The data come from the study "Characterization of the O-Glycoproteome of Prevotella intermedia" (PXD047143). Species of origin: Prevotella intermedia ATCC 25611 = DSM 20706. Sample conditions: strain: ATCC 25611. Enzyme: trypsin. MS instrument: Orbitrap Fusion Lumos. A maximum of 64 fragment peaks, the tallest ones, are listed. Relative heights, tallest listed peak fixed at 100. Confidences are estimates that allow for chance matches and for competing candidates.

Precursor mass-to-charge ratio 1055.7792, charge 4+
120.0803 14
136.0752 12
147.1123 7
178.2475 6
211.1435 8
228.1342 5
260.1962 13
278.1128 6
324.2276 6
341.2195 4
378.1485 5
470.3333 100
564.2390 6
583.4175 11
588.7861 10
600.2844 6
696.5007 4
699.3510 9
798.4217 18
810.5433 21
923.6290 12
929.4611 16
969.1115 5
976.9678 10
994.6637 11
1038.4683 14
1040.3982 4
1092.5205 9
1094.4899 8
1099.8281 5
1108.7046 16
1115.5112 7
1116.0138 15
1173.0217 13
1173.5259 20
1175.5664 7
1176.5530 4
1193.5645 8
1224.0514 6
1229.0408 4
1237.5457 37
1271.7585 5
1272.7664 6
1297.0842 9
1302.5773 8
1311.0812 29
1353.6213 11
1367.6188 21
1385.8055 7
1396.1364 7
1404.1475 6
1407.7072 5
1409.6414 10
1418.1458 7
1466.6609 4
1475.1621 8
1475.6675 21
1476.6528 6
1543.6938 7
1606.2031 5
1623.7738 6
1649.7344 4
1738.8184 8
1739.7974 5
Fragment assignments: 147.1123 (y1) | 260.1962 (y2) | 470.3333 (y4) | 583.4175 (y5) | 696.5007 (y6) | 810.5433 (y7) | 923.6290 (y8) | 994.6637 (y9) | 1108.7046 (y10) | 1271.7585 (y11) | 1385.8055 (y12) | 600.2844 (b5) | 699.3510 (b6) | 798.4217 (b7) | 929.4611 (b8) | 1092.5205 (b9) | 1193.5645 (b10) | 1407.7072 (b12) | 1623.7738 (b14) | 1738.8184 (b15) | 1115.5112 (b19 2+) | 1173.0217 (b20 2+) | 1237.5457 (b21 2+) | 1311.0812 (b22 2+) | 1367.6188 (b23 2+) | 1418.1458 (b24 2+) | 1475.1621 (b25 2+) | 1099.8281 (b28 3+) | 1175.5664 (b10-H2O) | 1176.5530 (b10-NH3) | 1229.0408 (b21-NH3 2+) | 1302.5773 (b22-NH3 2+) | 1409.6414 (b24-NH3 2+) | 1466.6609 (b25-NH3 2+) | 211.1435 (internal-IP) | 228.1342 (internal-IN) | 278.1128 (internal-NY) | 324.2276 (internal-IIP) | 341.2195 (internal-INI) | 120.0803 (immonium F) | 136.0752 (immonium Y) | 1116.0138 (b19 2+ isotope) | 1173.5259 (b20 2+ isotope) | 1272.7664 (y11 isotope) | 1475.6675 (b25 2+ isotope)
Best hit: RQNSNVVMYTLTTDDGRYDDEFLTNYNAINIIPLLK - 99%
Modifications: none | Formula: C186H291N49O61S | Monoisotopic mass: 4219.0896 Da | Share of listed intensity explained: 81% | Backbone bonds with an ion: 25 of 35 | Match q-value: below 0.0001 | Order not shown by the fragments: R1-N5, L11-T12, T13-D14, G16-D19, P33-L34